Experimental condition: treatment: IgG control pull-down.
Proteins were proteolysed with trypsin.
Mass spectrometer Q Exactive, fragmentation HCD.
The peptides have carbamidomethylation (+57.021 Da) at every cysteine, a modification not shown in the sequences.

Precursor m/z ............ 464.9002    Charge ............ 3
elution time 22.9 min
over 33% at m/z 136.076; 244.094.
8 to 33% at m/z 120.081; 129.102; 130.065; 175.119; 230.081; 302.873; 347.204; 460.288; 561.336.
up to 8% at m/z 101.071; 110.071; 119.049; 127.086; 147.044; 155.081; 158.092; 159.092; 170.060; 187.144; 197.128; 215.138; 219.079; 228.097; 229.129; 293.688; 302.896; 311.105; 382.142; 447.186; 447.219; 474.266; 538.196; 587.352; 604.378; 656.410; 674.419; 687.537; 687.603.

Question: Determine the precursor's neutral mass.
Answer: 1391.679 Da, found by subtracting 1.00728 from the m/z and multiplying the difference by 3.

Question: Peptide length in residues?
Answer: It has 12 residues.

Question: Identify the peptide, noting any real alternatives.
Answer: YM[+15.9949]ASSYLTLTAR - confident, 99%

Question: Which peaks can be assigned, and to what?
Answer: 136.076 is Y immonium | 158.092 is y1-17 | 175.119 is y1 | 229.129 is y2-17 | 311.105 is b2 | 347.204 is y3 | 382.142 is b3 | 460.288 is y4 | 538.196 is b5-18 | 561.336 is y5 | 656.410 is y6-18 | 674.419 is y6

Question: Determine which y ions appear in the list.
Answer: y1, y3, y4, y5 and y6.

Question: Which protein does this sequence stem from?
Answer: Ig lambda-1 chain C region (P01843), residues 65 to 76; number of other genes with the same peptide: 4.